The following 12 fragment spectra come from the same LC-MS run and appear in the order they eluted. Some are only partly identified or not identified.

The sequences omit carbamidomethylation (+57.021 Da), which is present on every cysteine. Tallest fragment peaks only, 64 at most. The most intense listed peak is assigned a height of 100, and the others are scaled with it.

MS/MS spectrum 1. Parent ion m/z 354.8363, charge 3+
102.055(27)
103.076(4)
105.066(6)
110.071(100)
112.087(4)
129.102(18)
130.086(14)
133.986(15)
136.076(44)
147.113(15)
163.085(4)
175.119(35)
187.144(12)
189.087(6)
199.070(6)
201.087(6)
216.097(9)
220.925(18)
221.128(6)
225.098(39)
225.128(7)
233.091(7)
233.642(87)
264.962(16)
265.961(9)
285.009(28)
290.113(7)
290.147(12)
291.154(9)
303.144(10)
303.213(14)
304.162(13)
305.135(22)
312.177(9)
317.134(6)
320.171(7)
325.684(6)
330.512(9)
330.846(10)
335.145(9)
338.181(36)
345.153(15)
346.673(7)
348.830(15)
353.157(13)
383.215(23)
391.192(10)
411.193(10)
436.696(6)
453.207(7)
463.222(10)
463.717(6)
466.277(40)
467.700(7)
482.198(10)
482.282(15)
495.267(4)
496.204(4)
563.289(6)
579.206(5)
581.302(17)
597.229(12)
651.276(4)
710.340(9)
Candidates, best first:
- HSQEDYRK	85%
- HSQQ[Deamidated]DYRK	5%
Annotation, taking the likeliest candidate: 102.06 is Imm-E, 110.07 is Imm-H, 112.09 is Imm-R-NH3, 129.10 is y1-H2O, 130.09 is y1-NH3, 136.08 is Imm-Y, 147.11 is y1, 216.10 is internal-SQ, 225.10 is b2, 225.13 is y3-NH3++, 233.09 is b4-NH3++, 233.64 is y3++, 290.11 is b5-H2O++, 291.15 is y4++, 303.21 is y2, 320.17 is internal-YR, 335.15 is b3-H2O, 346.67 is y5-H2O++, 348.83 is precursor-H2O+++, 353.16 is b3, 411.19 is y6-NH3++, 463.22 is y7++, 466.28 is y3, 482.20 is b4, 563.29 is y4-H2O, 581.30 is y4, 597.23 is b5, 710.34 is y5

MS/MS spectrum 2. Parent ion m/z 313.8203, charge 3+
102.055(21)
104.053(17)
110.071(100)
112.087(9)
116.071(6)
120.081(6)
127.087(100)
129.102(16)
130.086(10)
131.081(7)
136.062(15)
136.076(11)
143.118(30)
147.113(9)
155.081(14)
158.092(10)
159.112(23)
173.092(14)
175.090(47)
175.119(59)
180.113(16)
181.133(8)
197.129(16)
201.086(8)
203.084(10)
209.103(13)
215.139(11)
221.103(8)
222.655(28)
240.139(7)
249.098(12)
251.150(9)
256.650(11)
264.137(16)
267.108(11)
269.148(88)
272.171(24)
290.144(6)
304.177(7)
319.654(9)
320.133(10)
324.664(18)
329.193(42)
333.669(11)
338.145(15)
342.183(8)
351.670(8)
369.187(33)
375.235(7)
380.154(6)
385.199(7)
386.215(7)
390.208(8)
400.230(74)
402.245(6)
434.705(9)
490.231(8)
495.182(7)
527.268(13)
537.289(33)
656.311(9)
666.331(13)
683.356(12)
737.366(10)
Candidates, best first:
- AMAEHAGPR	99%
Annotation: 102.06 is Imm-E, 104.05 is Imm-M, 110.07 is Imm-H, 112.09 is Imm-R-NH3, 127.09 is internal-GP-CO, 155.08 is internal-GP, 158.09 is y1-NH3, 173.09 is internal-AE-CO, 175.09 is a2, 175.12 is y1, 201.09 is internal-AE, 203.08 is b2, 209.10 is internal-HA, 249.10 is internal-EH-H2O, 267.11 is internal-EH, 269.15 is y5++, 272.17 is y2, 320.13 is internal-AEH-H2O, 324.66 is y6-H2O++, 329.19 is y3, 333.67 is y6++, 338.15 is internal-AEH, 369.19 is y7++, 400.23 is y4, 434.71 is y8++, 537.29 is y5, 666.33 is y6, 737.37 is y7

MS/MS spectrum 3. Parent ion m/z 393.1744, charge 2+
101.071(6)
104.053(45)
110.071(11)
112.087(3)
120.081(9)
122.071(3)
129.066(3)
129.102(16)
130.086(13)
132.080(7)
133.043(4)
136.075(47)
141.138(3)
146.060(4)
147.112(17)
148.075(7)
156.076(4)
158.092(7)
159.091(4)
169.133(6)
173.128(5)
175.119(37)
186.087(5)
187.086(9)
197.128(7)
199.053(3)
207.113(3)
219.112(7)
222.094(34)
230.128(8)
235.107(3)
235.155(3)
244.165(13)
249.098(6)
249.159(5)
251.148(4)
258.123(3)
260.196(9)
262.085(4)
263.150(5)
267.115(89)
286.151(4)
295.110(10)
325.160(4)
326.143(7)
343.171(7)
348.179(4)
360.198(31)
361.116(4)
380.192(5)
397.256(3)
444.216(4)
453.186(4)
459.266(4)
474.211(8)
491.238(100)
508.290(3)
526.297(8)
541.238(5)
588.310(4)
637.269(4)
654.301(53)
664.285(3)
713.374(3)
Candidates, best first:
- MYMGQR	95%
Annotation: 101.07 is Imm-Q, 104.05 is Imm-M, 112.09 is Imm-R-NH3, 136.08 is Imm-Y, 158.09 is y1-NH3, 175.12 is y1, 186.09 is internal-GQ, 267.12 is a2, 286.15 is y2-NH3, 295.11 is b2, 343.17 is y3-NH3, 360.20 is y3, 474.21 is y4-NH3, 491.24 is y4, 637.27 is y5-NH3, 654.30 is y5

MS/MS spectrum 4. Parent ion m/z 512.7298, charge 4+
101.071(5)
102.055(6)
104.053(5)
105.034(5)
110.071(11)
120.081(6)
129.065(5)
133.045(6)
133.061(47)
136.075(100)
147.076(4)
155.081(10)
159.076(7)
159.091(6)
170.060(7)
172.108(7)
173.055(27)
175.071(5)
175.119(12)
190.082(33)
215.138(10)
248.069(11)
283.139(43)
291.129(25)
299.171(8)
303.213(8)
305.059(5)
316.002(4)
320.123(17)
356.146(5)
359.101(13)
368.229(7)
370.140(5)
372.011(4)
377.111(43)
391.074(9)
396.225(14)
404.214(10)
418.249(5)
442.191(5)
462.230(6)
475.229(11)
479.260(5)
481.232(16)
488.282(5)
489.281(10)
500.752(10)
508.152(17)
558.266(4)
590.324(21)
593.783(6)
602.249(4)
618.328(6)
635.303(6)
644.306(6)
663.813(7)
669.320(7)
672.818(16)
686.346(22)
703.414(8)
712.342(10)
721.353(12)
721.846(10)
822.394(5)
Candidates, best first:
- CSEMVPGTADCHITADRK	99%
Annotation: 102.06 is Imm-E, 104.05 is Imm-M, 110.07 is Imm-H, 133.05 is a1, 248.07 is b2, 303.21 is y2, 359.10 is b3-H2O, 377.11 is b3, 442.19 is internal-PGTAD, 481.23 is y13+++, 489.28 is y4, 500.75 is y8++, 508.15 is b4, 558.27 is y9++, 590.32 is y5, 593.78 is y10++, 635.30 is y11-H2O++, 644.31 is y11++, 663.81 is y12-H2O++, 672.82 is y12++, 703.41 is y6, 712.34 is y13-H2O++

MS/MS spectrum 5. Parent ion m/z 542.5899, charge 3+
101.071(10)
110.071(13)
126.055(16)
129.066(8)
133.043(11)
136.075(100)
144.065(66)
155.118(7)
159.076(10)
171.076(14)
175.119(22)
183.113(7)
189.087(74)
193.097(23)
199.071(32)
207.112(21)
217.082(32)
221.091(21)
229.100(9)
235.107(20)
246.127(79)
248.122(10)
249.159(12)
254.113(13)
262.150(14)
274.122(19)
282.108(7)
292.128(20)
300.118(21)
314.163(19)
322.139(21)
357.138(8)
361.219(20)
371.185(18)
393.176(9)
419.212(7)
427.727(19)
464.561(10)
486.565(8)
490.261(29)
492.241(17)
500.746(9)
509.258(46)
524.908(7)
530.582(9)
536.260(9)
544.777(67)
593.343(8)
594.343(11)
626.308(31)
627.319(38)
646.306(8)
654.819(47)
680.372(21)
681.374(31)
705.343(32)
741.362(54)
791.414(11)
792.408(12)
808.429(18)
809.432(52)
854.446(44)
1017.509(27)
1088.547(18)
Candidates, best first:
- DTTGYAYLNHEVSR	99%
Annotation: 110.07 is Imm-H, 136.08 is Imm-Y, 159.08 is internal-TG, 175.12 is y1, 189.09 is a2, 193.10 is internal-GY-CO, 199.07 is b2-H2O, 207.11 is internal-YA-CO, 217.08 is b2, 221.09 is internal-GY, 235.11 is internal-YA, 262.15 is y2, 292.13 is internal-GYA, 300.12 is b3-H2O, 314.16 is y5++, 322.14 is internal-TGY, 357.14 is b4-H2O, 361.22 is y3, 371.19 is y6++, 393.18 is internal-TGYA, 419.21 is y7-NH3++, 427.73 is y7++, 490.26 is y4, 500.75 is y8-NH3++, 509.26 is y8++, 536.26 is y9-NH3++, 544.78 is y9++, 626.31 is y10++, 627.32 is y5, 646.31 is y11-NH3++, 654.82 is y11++, 705.34 is y12++, 741.36 is y6, 854.45 is y7, 1017.51 is y8, 1088.55 is y9

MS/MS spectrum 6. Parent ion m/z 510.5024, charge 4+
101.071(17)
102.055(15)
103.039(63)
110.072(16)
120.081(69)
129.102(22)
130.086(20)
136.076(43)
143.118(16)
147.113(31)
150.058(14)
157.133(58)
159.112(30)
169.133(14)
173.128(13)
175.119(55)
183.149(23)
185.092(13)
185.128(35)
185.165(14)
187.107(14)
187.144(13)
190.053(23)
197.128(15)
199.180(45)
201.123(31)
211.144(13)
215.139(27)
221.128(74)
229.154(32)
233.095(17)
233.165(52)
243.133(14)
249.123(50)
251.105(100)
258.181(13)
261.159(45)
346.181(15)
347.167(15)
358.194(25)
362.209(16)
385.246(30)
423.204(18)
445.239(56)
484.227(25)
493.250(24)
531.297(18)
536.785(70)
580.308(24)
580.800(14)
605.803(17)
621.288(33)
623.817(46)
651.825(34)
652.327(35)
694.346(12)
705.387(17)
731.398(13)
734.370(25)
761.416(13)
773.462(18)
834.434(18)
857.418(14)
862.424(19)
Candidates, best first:
- TFVN[Deamidated]GSSVSSPIQLHHGDR	99%
Annotation: 101.07 is Imm-Q, 110.07 is Imm-H, 120.08 is Imm-F, 175.12 is y1, 221.13 is a2, 249.12 is b2, 347.17 is y3, 358.19 is y9+++, 423.20 is y7-NH3++, 484.23 is y4, 536.79 is y9++, 621.29 is y5, 623.82 is y11++, 734.37 is y6, 862.42 is y7

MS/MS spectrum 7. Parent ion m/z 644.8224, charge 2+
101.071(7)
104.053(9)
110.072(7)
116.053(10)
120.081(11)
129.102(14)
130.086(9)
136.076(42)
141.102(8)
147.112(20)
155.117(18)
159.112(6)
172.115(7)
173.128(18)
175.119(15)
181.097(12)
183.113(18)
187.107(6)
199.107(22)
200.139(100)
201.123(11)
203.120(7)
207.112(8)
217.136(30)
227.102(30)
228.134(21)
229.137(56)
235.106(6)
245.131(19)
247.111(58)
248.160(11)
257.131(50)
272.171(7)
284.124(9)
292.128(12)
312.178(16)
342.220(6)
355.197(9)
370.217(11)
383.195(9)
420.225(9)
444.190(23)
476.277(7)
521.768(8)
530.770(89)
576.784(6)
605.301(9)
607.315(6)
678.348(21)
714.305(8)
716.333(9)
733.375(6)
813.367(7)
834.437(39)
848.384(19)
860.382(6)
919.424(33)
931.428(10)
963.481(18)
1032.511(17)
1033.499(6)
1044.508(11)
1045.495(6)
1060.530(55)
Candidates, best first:
- N[Deamidated]LPEGVAMEVTK	50%
- NLPEGVAMEVTK picked at isotope +1	40%
Annotation, taking the likeliest candidate: 104.05 is Imm-M, 129.10 is y1-H2O, 130.09 is y1-NH3, 147.11 is y1, 201.12 is a2, 228.13 is internal-GVA, 248.16 is y2, 284.12 is internal-PEG, 383.20 is internal-PEGV, 521.77 is y10-H2O++, 530.77 is y10++, 607.32 is y5, 678.35 is y6, 834.44 is y8, 963.48 is y9, 1060.53 is y10

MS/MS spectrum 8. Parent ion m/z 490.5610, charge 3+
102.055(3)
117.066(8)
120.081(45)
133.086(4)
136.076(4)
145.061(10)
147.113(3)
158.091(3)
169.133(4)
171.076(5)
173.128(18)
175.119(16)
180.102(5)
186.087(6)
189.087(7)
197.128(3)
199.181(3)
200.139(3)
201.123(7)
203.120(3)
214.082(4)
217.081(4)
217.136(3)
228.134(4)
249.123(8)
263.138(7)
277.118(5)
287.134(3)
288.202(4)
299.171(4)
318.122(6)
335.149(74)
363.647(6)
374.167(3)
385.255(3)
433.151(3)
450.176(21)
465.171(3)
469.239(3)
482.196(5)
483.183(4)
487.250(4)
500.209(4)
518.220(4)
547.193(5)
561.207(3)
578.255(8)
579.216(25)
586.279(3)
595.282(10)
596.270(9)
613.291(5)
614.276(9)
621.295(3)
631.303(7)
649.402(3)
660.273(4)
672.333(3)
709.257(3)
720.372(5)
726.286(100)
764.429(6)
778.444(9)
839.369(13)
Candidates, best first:
- GSSTANLIFEDCR	99%
Annotation: 102.06 is Imm-E, 117.07 is a2, 120.08 is Imm-F, 145.06 is b2, 158.09 is y1-NH3, 171.08 is internal-ST-H2O, 175.12 is y1, 186.09 is internal-AN, 189.09 is internal-ST, 200.14 is internal-NL-CO, 214.08 is b3-H2O, 217.08 is y3-NH3++, 228.13 is internal-NL, 249.12 is internal-FE-CO, 277.12 is internal-FE, 287.13 is internal-TAN, 299.17 is internal-ANL, 318.12 is y2-NH3, 335.15 is y2, 363.65 is y5++, 374.17 is internal-STAN, 433.15 is y3-NH3, 450.18 is y3, 500.21 is b6-H2O, 518.22 is b6, 561.21 is y4-H2O, 579.22 is y4, 613.29 is b7-H2O, 614.28 is b7-NH3, 631.30 is b7, 709.26 is y5-NH3, 726.29 is y5, 839.37 is y6

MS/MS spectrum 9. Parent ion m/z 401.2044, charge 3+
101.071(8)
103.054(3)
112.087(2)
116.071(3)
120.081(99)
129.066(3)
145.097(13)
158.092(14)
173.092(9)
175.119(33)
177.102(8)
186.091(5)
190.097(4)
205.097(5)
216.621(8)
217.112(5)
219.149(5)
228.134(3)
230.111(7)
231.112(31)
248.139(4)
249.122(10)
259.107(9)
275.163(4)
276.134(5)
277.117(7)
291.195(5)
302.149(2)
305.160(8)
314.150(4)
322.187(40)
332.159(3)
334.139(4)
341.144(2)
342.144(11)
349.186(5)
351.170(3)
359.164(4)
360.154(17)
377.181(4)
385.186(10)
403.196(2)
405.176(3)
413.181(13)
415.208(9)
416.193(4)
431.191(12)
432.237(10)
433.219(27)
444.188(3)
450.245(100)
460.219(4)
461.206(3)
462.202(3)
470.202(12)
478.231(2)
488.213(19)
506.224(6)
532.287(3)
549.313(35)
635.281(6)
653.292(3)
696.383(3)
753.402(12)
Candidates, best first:
- EFTAGFVQFR	99%
Annotation: 101.07 is Imm-Q, 112.09 is Imm-R-NH3, 120.08 is Imm-F, 129.07 is internal-AG, 145.10 is internal-TA-CO, 158.09 is y1-NH3, 173.09 is internal-TA, 175.12 is y1, 177.10 is internal-GF-CO, 205.10 is internal-GF, 217.11 is y3-NH3++, 228.13 is internal-VQ, 248.14 is internal-QF-CO, 249.12 is a2, 259.11 is b2-H2O, 275.16 is y4++, 276.13 is internal-QF, 277.12 is b2, 305.16 is y2-NH3, 322.19 is y2, 360.15 is b3-H2O, 377.18 is internal-FTAG, 431.19 is b4-H2O, 432.24 is y3-H2O, 433.22 is y3-NH3, 450.25 is y3, 478.23 is a5, 488.21 is b5-H2O, 506.22 is b5, 532.29 is y4-NH3, 549.31 is y4, 635.28 is b6-H2O, 653.29 is b6, 696.38 is y5, 753.40 is y6

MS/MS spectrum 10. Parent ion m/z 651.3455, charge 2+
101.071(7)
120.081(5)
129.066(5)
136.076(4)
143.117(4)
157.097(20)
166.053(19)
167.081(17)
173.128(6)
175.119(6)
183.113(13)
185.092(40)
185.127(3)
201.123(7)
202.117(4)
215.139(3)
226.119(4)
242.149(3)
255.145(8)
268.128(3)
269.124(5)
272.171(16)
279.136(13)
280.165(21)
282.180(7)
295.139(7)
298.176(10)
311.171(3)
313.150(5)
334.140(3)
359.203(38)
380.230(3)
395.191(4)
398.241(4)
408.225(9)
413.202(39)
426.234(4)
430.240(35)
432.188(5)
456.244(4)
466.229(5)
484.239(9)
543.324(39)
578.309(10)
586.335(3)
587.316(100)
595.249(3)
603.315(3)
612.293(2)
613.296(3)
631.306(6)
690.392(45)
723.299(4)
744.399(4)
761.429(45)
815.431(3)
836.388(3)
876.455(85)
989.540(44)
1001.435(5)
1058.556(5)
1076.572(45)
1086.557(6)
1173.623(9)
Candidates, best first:
- GAPSLDAFLASPR	99%
Annotation: 101.07 is a2, 120.08 is Imm-F, 129.07 is b2, 157.10 is internal-PS-CO, 167.08 is internal-PS-H2O, 173.13 is internal-SL-CO, 175.12 is y1, 183.11 is internal-SL-H2O, 185.09 is internal-PS, 185.13 is internal-LA, 201.12 is internal-SL, 226.12 is b3, 255.15 is y2-NH3, 272.17 is y2, 280.17 is internal-PSL-H2O, 295.14 is b4-H2O, 298.18 is internal-PSL, 313.15 is b4, 334.14 is internal-DAF, 359.20 is y3, 398.24 is a5, 408.23 is b5-H2O, 413.20 is internal-PSLD, 426.23 is b5, 430.24 is y4, 484.24 is internal-PSLDA, 543.32 is y5, 578.31 is y11-H2O++, 587.32 is y11++, 612.29 is b7, 631.31 is internal-PSLDAF, 690.39 is y6, 744.40 is y7-NH3, 761.43 is y7, 876.46 is y8, 989.54 is y9, 1058.56 is y10-H2O, 1076.57 is y10, 1173.62 is y11

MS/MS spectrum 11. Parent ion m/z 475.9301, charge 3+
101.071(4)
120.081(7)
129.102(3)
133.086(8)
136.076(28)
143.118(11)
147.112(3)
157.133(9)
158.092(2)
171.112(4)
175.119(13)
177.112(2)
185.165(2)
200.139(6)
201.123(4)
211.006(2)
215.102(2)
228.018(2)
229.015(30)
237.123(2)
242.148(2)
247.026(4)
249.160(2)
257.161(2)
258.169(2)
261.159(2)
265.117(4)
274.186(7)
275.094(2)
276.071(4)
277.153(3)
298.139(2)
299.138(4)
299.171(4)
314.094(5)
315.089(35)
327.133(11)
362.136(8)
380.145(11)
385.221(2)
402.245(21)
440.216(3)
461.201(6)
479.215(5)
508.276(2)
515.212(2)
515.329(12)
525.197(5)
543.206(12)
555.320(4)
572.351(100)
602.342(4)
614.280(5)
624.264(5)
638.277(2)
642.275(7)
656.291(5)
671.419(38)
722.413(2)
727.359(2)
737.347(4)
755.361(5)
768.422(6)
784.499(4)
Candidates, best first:
- VN[Deamidated]TYYIVGLQVR	99%
Annotation: 101.07 is Imm-Q, 136.08 is Imm-Y, 143.12 is internal-GL-CO, 158.09 is y1-NH3, 171.11 is internal-GL, 175.12 is y1, 215.10 is b2, 237.12 is internal-TY-CO, 242.15 is internal-LQ, 249.16 is internal-YI-CO, 257.16 is y2-NH3, 258.17 is y4++, 265.12 is internal-TY, 274.19 is y2, 277.15 is internal-YI, 298.14 is b3-H2O, 299.14 is internal-YY-CO, 299.17 is internal-GLQ, 327.13 is internal-YY, 362.14 is internal-N[Deamidated]TY-H2O, 380.15 is internal-N[Deamidated]TY, 385.22 is y3-NH3, 402.25 is y3, 440.22 is internal-YYI, 461.20 is b4-H2O, 479.22 is b4, 515.33 is y4, 543.21 is internal-N[Deamidated]TYY, 555.32 is y5-NH3, 572.35 is y5, 614.28 is a5, 624.26 is b5-H2O, 642.28 is b5, 671.42 is y6, 737.35 is b6-H2O, 755.36 is b6, 784.50 is y7

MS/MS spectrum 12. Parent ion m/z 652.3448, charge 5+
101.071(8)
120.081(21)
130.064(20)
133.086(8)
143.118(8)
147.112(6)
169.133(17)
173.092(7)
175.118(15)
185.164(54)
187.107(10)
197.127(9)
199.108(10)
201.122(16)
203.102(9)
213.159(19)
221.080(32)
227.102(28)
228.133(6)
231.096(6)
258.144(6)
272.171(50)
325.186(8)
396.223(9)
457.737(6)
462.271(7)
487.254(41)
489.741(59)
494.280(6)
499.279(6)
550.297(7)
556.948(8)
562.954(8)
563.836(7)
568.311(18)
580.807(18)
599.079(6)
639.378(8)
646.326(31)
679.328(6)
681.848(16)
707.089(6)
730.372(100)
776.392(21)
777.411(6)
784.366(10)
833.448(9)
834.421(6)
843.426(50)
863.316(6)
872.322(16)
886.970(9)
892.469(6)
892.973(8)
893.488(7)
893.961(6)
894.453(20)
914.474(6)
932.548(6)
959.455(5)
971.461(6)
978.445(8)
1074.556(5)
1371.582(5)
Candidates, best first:
- TAPVQAPPAPVIVTETPEPAMTSGVYRPPGAR	90%
Annotation: 101.07 is Imm-Q, 173.09 is b2, 175.12 is y1, 325.19 is internal-PVQ, 396.22 is internal-APVQ, 462.27 is internal-PPAPV, 487.25 is y14+++, 550.30 is b6-H2O, 568.31 is b6, 580.81 is y11++, 646.33 is y12++, 681.85 is y13++, 730.37 is y14++, 833.45 is b9, 834.42 is y16-H2O++, 843.43 is y16++, 893.96 is y17++

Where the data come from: The sample was taken from Homo sapiens. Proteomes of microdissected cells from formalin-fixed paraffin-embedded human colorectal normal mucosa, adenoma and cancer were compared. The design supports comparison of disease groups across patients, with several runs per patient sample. Sample conditions: material: colorectal tissue, microdissected cells (FFPE); clinical group: normal mucosa. Protease: trypsin. Fragment ions were generated by HCD.